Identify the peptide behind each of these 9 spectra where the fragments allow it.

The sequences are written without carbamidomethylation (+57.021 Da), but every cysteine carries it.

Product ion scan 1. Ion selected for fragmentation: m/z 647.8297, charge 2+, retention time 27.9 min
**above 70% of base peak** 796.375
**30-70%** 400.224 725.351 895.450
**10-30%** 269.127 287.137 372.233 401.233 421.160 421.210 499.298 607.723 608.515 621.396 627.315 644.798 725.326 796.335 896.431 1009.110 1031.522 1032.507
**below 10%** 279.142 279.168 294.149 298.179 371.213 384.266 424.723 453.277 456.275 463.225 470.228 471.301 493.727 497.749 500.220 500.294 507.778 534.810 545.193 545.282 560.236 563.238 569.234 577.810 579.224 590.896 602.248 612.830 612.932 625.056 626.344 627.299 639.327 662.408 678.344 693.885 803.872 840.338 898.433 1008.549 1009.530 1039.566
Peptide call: SGAALVAPYCASK
Reliability: probable
Modified residues: only the fixed ones
Chemical formula: C56H91N15O18S
Error: +4.7 ppm
Annotation: 725.326 y6; 796.375 y7; 895.450 y8; 1008.549 y9; 287.137 b4; 400.224 b5; 499.298 b6; 269.127 b4-H2O; 471.301 a6; 639.327 parent-NH3(2+); 421.160 int PYC

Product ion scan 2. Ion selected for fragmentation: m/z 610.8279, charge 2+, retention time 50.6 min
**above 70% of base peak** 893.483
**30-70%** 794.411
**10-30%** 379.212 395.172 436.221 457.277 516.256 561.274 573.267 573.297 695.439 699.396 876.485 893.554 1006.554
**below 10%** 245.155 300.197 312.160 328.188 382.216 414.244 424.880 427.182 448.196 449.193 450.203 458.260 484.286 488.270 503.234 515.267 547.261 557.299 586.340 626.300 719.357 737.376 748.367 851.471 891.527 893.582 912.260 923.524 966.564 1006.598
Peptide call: [Acetyl]-TAIVGFDQLSK
Reliability: probable
Modified residues: acetylation on the N-terminus
Chemical formula: C55H89N13O18
Error: -3.0 ppm
Annotation: 737.376 y6; 794.411 y7; 893.483 y8; 1006.554 y9; 328.188 b3; 484.286 b5; 457.277 y4-H2O; 458.260 y4-NH3; 573.297 y5-NH3; 300.197 a3

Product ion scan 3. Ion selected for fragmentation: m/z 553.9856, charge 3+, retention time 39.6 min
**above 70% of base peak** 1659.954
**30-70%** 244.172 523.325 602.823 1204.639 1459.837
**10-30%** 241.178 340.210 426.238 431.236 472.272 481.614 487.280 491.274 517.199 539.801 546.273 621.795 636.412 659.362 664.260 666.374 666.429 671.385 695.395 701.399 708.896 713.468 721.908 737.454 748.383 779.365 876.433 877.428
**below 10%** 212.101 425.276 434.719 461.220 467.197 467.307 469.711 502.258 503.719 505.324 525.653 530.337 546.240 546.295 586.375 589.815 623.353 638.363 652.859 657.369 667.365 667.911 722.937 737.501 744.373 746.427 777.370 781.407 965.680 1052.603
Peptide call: SLKDLNFEKEVIPK
Reliability: probable
Modified residues: none
Chemical formula: C76H126N18O23
Error: +6.4 ppm
Annotation: 244.172 y2; 713.468 y6; 666.374 y11(2+); 1459.837 y12; 487.280 y12(3+); 671.385 b6; 1204.639 b10; 602.823 b10(2+); 708.896 b12(2+); 657.369 y11-H2O(2+); 721.908 y12-NH3(2+); 426.238 b4-H2O; 1659.954 parent

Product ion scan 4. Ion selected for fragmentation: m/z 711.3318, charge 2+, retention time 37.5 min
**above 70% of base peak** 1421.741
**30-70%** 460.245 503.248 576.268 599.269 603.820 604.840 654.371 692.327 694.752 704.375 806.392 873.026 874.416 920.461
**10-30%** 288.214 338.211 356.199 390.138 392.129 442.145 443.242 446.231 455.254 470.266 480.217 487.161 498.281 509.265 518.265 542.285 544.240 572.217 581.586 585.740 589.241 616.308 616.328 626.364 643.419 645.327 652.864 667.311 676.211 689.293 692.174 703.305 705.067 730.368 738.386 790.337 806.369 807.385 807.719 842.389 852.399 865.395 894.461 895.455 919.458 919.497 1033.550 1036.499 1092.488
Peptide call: EMELLNSSDDIR
Reliability: probable
Modified residues: none
Chemical formula: C57H96N16O24S
Error: -1.0 ppm
Annotation: 518.265 y4; 692.327 y6; 806.369 y7; 919.458 y8; 390.138 b3; 616.308 b5

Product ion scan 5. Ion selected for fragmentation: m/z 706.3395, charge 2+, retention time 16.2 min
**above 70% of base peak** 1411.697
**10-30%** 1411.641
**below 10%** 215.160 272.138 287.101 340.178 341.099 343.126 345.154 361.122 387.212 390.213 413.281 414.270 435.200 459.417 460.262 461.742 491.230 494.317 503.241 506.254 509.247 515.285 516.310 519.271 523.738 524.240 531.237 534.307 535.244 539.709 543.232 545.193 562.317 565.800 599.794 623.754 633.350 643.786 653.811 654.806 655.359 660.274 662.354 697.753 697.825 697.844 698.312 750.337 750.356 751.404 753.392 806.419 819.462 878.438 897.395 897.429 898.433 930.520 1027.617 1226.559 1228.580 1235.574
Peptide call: GKSEIFGSESGGEK
Reliability: probable
Modified residues: none
Chemical formula: C59H94N16O24
Error: +1.2 ppm
Annotation: 750.337 y8; 897.395 y9; 1226.559 y12; 515.285 b5; 662.354 b6; 806.419 b8; 697.825 parent-NH3(2+)

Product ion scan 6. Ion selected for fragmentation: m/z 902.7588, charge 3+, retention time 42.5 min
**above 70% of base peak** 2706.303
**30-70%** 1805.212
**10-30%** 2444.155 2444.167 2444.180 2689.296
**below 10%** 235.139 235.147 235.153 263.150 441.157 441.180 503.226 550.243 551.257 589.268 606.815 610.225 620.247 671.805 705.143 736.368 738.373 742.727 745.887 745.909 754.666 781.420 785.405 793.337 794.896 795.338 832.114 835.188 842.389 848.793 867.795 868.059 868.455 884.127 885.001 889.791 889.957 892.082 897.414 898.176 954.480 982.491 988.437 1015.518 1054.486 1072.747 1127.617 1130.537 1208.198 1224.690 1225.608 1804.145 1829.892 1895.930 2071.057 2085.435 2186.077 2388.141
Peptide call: YVGNSDLQLERVNVYYNEASCGR
Reliability: uncertain
Annotation: 550.243 y5; 793.337 y7; 1829.892 y15; 2444.155 y21; 503.226 b5-H2O; 736.368 b13-NH3(2+); 785.405 b14-H2O(2+); 1895.930 b16-H2O; 235.147 a2

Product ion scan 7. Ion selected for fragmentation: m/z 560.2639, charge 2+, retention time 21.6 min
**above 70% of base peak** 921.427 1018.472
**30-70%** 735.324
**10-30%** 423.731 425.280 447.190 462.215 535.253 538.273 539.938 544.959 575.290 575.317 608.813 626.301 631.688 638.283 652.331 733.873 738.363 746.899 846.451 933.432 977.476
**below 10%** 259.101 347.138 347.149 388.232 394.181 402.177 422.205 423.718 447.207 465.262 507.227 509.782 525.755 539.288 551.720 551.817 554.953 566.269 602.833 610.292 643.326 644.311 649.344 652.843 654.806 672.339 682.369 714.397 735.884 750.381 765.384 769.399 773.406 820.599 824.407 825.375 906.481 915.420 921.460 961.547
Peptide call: TPPSDFKCPA
Reliability: probable
Modified residues: only the fixed ones
Chemical formula: C49H74N12O16S
Error: +5.9 ppm
Annotation: 347.138 y3; 921.427 y8; 1018.472 y9; 933.432 b8; 915.420 b8-H2O; 507.227 b9-NH3(2+); 447.190 int PSDF; 672.339 int PPSDFK

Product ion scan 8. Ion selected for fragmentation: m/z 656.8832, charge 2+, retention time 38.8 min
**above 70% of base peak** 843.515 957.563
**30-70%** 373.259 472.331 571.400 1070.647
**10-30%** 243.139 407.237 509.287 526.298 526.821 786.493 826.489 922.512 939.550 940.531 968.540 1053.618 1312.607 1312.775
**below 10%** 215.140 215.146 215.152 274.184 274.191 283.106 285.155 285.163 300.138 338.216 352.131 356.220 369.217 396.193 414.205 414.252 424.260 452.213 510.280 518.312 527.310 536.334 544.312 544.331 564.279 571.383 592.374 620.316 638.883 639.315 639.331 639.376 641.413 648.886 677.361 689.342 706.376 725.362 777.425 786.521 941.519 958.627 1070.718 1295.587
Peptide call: ELLNGQSVVVVR
Reliability: secure
Modified residues: none
Chemical formula: C57H101N17O18
Error: +0.6 ppm
Annotation: 274.191 y2; 373.259 y3; 472.331 y4; 571.400 y5; 786.493 y7; 843.515 y8; 957.563 y9; 1070.647 y10; 592.374 y11(2+); 243.139 b2; 356.220 b3; 641.413 y6-NH3; 826.489 y8-NH3; 939.550 y9-H2O; 940.531 y9-NH3; 1053.618 y10-NH3; 526.821 y10-H2O(2+); 527.310 y10-NH3(2+); 338.216 b3-H2O; 509.287 b5-H2O; 725.362 b7-NH3; 922.512 b9-H2O; 215.140 a2; 1312.775 parent

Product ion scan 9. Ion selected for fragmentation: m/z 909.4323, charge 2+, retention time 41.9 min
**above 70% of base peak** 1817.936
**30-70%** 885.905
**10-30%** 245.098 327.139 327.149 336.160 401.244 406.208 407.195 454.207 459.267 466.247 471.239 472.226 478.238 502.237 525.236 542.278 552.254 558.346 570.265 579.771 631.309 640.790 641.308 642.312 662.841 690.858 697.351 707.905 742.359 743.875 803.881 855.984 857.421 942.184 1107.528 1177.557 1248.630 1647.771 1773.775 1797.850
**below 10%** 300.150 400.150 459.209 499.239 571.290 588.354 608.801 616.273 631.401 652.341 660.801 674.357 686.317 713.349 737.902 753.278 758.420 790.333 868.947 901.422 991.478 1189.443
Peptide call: TAYYAAADCCLVNAVR
Reliability: probable
Modified residues: only the fixed ones
Chemical formula: C77H120N22O25S2
Error: +14.5 ppm
Annotation: 459.267 y4; 558.346 y5; 991.478 y8; 1177.557 y10; 336.160 b3; 570.265 b5; 641.308 b6; 616.273 y11-NH3(2+); 552.254 b5-H2O

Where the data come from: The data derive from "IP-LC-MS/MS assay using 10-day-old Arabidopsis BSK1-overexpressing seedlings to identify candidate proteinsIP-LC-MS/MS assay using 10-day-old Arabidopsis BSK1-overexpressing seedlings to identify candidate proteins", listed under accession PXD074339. Organism of origin: Arabidopsis thaliana. Sample details: material: seedlings; time: 10 days; extract: anti-GFP immunoprecipitation. Proteins were cut into peptides with trypsin. The spectra come from timsTOF Pro, and fragmentation was by CID.